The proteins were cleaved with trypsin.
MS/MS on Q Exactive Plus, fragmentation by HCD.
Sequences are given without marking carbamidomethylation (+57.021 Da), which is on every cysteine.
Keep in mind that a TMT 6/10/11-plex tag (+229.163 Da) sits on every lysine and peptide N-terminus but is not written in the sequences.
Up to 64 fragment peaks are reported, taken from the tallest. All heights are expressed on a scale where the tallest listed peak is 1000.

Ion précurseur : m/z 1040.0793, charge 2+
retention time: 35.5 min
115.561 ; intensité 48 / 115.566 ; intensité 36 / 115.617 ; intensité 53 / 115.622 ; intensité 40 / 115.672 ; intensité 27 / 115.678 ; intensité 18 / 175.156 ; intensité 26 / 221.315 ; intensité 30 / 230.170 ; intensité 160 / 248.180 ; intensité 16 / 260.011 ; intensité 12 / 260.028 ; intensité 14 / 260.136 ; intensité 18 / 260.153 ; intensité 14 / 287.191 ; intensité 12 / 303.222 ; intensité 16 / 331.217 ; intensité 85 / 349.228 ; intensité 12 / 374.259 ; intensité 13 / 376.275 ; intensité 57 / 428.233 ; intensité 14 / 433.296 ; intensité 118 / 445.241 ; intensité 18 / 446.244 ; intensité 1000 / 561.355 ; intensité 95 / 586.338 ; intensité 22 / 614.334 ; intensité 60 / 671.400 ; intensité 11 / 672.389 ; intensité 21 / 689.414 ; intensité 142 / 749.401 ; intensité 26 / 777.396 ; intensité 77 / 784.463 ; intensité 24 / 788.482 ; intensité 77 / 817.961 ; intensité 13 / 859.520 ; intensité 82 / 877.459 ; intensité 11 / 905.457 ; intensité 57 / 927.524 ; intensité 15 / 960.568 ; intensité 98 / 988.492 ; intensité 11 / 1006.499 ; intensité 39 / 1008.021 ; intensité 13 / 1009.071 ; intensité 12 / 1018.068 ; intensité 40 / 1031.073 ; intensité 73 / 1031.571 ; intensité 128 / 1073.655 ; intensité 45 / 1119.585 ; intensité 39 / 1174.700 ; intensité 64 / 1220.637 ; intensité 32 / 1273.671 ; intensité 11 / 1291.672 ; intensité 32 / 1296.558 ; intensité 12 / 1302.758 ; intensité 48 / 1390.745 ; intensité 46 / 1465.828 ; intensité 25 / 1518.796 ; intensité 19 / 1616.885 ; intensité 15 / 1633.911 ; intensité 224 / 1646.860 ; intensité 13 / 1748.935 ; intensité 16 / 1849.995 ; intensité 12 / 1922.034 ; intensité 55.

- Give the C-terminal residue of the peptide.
  Lysine, K.

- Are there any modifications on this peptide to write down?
  No modification to report.

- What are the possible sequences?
  TDPAYQTLTAVQQGK
Confidence: firm, 99%
Other contenders: nothing close

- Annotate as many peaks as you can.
  446.244 -> b2, 1633.911 -> y13, 230.170 -> tag ion, 689.414 -> y4, 1031.571 -> precursor-NH3(2+), 433.296 -> y2, 960.568 -> y7, 561.355 -> y3, 331.217 -> b1, 859.520 -> y6, 777.396 -> b5, 788.482 -> y5, 1031.073 -> precursor-H2O(2+), 1174.700 -> y9, 614.334 -> b4, 376.275 -> y1, 905.457 -> b6, 1302.758 -> y10, 1390.745 -> b11, 1073.655 -> y8, 1119.585 -> b8, 1006.499 -> b7, 1291.672 -> b10, 1220.637 -> b9, 749.401 -> a5, 1465.828 -> y11, 586.338 -> a4, 672.389 -> y4-NH3, 1518.796 -> b12, 1748.935 -> y14, 303.222 -> a1, 1616.885 -> y13-NH3, 428.233 -> b2-H2O, 1646.860 -> b13, 988.492 -> b7-H2O, 671.400 -> y4-H2O, 1273.671 -> b10-H2O, 877.459 -> a6

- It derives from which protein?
  Iron ABC transporter substrate-binding protein (E8L03_11690, A0ABX6NG08), residues 287 to 301.

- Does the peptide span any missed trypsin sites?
  Missed sites: 0.

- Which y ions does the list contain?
  y1, y2, y3, y4, y5, y6, y7, y8, y9, y10, y11, y13 and y14.

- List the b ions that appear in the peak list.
  b1, b2, b4, b5, b6, b7, b8, b9, b10, b11, b12 and b13.